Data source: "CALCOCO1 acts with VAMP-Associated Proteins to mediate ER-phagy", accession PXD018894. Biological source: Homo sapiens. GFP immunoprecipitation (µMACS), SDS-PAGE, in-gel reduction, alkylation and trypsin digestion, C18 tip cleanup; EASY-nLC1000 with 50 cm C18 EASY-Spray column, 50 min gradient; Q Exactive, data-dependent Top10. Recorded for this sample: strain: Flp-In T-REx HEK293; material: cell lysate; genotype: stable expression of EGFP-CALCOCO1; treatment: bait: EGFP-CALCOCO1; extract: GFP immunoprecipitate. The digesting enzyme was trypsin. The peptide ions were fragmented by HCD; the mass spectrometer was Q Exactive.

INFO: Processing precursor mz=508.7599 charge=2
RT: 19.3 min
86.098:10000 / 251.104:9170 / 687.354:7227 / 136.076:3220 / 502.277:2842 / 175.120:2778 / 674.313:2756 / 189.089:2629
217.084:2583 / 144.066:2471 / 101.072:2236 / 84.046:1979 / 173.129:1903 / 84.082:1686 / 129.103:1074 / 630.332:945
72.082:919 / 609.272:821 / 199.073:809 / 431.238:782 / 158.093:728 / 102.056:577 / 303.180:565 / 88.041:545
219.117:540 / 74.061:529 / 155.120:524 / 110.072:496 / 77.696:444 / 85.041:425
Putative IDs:
1. DTLGQAQQR, almost certain
Calculated monoisotopic mass: 1015.5047 Da; Precursor error: +0.6 ppm; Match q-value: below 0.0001; Protein: Calcium-binding and coiled-coil domain-containing protein 1 (CALCOCO1, Q9P1Z2); Position in protein: 326-334; Measured neutral mass: 1015.505 Da
Ion assignments: 175.120 [y1]; 303.180 [y2]; 431.238 [y3]; 502.277 [y4]; 630.332 [y5]; 687.354 [y6]; 217.084 [b2]; 158.093 [y1-NH3]; 199.073 [b2-H2O]; 88.041 [a1]; 189.089 [a2]; 74.061 [immonium T]; 84.046 [immonium Q-NH3]; 86.098 [immonium L/I]; 101.072 [immonium Q]